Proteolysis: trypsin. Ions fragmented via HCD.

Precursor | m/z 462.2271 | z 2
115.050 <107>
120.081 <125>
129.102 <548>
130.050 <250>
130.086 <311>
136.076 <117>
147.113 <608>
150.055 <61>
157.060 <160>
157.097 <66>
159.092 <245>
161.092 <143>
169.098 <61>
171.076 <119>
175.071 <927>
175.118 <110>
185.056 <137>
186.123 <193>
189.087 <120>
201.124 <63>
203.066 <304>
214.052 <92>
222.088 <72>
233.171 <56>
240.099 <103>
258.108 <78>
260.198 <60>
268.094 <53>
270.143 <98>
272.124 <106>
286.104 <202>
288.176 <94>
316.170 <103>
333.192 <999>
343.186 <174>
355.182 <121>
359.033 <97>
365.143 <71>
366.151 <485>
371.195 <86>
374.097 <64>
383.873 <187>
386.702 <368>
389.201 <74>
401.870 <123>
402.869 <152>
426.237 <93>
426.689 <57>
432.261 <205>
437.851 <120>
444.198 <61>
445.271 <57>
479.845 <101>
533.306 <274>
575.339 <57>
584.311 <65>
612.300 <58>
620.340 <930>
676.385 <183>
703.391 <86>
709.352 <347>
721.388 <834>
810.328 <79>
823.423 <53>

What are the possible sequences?
DSTSTVWK
Certainty: high

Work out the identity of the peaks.
y2 333.19
y5 620.34
a2 175.07
y6 721.39
y1 147.11
y1-H2O 129.10
y1-NH3 130.09
b2 203.07
y4 533.31
imm(W) 159.09
y3 432.26
b3-H2O 286.10
internal ST-CO 161.09
b2-H2O 185.06
internal ST 189.09
internal ST-H2O 171.08
internal TSTV 389.20
internal TV 201.12

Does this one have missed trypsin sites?
No site was missed.

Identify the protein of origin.
Eukaryotic translation initiation factor 4E type 3 (EIF4E3, Q8N5X7), residues 133 to 140.

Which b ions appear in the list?
b2.